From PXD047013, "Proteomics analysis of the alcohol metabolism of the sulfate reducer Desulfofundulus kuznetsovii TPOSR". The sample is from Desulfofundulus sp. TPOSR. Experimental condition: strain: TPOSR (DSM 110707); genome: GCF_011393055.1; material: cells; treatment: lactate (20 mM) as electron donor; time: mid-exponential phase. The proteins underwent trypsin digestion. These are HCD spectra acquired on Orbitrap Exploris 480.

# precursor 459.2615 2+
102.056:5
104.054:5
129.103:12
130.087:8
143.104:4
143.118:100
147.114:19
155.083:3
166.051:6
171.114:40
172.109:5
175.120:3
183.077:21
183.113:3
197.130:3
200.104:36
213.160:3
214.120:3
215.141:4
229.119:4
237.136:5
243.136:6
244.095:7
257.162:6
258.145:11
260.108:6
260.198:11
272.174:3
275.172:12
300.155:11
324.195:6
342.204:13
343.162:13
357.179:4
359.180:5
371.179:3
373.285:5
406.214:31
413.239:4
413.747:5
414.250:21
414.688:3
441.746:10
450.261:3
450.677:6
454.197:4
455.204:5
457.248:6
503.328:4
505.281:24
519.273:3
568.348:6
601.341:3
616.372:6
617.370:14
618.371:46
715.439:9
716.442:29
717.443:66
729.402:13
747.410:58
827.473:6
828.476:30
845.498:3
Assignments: 147.11 -> y1 | 275.17 -> y2 | 406.21 -> y3 | 505.28 -> y4 | 618.37 -> y5 | 747.41 -> y6 | 171.11 -> b2 | 300.16 -> b3 | 413.24 -> b4 | 129.10 -> y1-H2O | 130.09 -> y1-NH3 | 257.16 -> y2-H2O | 258.15 -> y2-NH3 | 601.34 -> y5-NH3 | 729.40 -> y6-H2O | 828.48 -> y7-H2O | 143.12 -> a2 | 450.26 -> parent-H2O++ | 213.16 -> IV internal | 215.14 -> EI-CO internal | 229.12 -> VE internal | 243.14 -> EI internal | 260.11 -> MQ internal | 324.20 -> VEI-H2O internal | 342.20 -> VEI internal | 102.06 -> imm E | 104.05 -> imm M
Assignment: AVEIVMQK
How sure: 0.99
Modifications: none | Formula: C40H72N10O12S | Monoisotopic mass: 916.5052 Da | Mass error: +3.5 ppm | Stretches of unproven order: A1-V2